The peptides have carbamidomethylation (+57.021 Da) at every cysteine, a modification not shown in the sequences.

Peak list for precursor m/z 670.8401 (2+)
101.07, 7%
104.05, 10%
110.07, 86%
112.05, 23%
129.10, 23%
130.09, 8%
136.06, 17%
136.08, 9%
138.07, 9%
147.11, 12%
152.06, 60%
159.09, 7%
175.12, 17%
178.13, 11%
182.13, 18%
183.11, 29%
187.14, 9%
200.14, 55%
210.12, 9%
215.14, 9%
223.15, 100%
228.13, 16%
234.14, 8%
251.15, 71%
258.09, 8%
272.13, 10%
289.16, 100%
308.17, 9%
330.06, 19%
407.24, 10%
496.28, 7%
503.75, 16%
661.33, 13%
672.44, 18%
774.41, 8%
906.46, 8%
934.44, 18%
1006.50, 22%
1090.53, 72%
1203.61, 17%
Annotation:
* 175.12 = y1
* 289.16 = y2
* 661.33 = y6
* 774.41 = y7
* 934.44 = y8
* 1090.53 = y10
* 1203.61 = y11
* 251.15 = b2
* 308.17 = b3
* 407.24 = b4
* 272.13 = y2-NH3
* 223.15 = a2
* 110.07 = imm. H
Call: HLGVCISVAN(+0.98)NR - low, 50%; HIGVCISVAN(+0.98)NR - low, 50%

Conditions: The sample analysed here came from Homo sapiens. Sample details: run type: fraction series; strain: HCCLM3; material: cells; health: hepatocellular carcinoma; method: Q Exactive, data-dependent LC-MS/MS. How were the ions fragmented? By HCD.